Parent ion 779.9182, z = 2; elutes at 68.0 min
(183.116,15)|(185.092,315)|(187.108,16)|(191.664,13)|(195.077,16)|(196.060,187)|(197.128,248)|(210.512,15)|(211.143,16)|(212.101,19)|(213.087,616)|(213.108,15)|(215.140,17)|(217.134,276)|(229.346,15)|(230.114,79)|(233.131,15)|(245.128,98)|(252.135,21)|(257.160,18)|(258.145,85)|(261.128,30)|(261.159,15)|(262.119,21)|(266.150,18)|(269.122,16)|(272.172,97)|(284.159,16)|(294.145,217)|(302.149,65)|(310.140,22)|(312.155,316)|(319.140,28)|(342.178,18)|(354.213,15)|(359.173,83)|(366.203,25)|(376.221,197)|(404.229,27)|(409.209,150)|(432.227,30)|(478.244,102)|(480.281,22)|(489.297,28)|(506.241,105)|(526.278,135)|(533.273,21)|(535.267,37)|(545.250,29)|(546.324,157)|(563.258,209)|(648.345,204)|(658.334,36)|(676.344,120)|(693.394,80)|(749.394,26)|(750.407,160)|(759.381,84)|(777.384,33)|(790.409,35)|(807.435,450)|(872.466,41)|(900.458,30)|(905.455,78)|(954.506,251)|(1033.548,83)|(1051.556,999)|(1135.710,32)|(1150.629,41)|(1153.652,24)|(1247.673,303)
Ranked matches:
  DPVPVPFGGFGITQK, probability 99%
Mods: none
Elemental formula: C74H111N17O20
Calculated mass: 1557.8191 Da
Precursor mass error: +1.7 ppm
Intensity explained: 79%
Cleavages seen: 11 of 14
Source protein: EFHB C-terminal EF-hand domain-containing protein (LMXM_36_3330, E9ATB2)
Location: 132-146
Protein's organism: Leishmania mexicana
Precursor neutral mass: 1557.822 Da
Order not fixed by the main ion series: D1-P2, T13-K15
Marked peaks: 376.221 [y3 +TQK]; 489.297 [y4 +I]; 546.324 [y5 +G]; 693.394 [y6 +F]; 750.407 [y7 +G]; 807.435 [y8 +G]; 404.229 [y8++]; 954.506 [y9 +F]; 1051.556 [y10 +P]; 526.278 [y10++]; 1150.629 [y11 +V]; 1247.673 [y12 +P]; 213.087 [b2 +DP]; 312.155 [b3 +V]; 409.209 [b4 +P]; 257.160 [y2-H2O]; 258.145 [y2-NH3]; 790.409 [y8-NH3]; 1033.548 [y10-H2O]; 195.077 [b2-H2O]; 294.145 [b3-H2O]; 185.092 [a2]; 284.159 [a3]; 197.128 [internal PV]; 212.101 [internal TQ-H2O]; 215.140 [internal IT]; 217.134 [internal PF-CO]; 230.114 [internal TQ]; 245.128 [internal PF]; 262.119 [internal FGG]; 302.149 [internal PFG]; 319.140 [internal GGFG]; 359.173 [internal PFGG]; 506.241 [internal PFGGF]; 563.258 [internal PFGGFG]

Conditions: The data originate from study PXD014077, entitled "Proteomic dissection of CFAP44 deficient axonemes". Organism of origin: Leishmania mexicana MHOM/GT/2001/U1103. The sample: strain: MHOM/GT/2001/U1103 Cas9 T7; material: flagellar skeletons (axonemes) of promastigotes; genotype: parental (Cas9 T7); extract: detergent- and salt-insoluble flagellar skeleton fraction. Proteins were digested with trypsin. Instrument used: Q Exactive. Fragmentation used: HCD.